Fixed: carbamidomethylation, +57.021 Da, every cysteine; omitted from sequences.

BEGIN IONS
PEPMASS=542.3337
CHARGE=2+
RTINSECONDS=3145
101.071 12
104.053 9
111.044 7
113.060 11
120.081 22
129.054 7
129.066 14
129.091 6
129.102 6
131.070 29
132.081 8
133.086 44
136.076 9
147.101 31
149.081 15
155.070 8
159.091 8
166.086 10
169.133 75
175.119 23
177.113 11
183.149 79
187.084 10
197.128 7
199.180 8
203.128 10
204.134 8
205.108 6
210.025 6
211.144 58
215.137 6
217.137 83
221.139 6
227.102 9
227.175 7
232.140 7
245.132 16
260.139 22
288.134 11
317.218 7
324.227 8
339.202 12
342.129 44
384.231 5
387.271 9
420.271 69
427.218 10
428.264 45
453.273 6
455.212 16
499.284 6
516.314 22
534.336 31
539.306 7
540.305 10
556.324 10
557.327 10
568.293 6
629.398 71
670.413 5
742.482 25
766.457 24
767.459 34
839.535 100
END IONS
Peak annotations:
175.119	y1
387.271	y3
516.314	y4
629.398	y5
742.482	y6
839.535	y7
420.271	y7^2+
245.132	b2
499.284	y4-17
217.137	a2
324.227	int PLL
453.273	int PLLE
104.053	imm(M)
Hits:
1. LMPLLEIVR (fair, 75%)
2. IMPLLEIVR (speculative, 25%)
Mass alone cannot separate the I and L versions.
Measured neutral mass: 1082.653 Da

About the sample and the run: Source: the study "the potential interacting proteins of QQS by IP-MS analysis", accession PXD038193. Sample organism: Arabidopsis thaliana. The sample: material: anthers; time: flower stage 12-15; genotype: QQS overexpression (35S:QQS-GFP); extract: anti-GFP immunoprecipitation. Enzyme: trypsin. Measured on LTQ (HCD).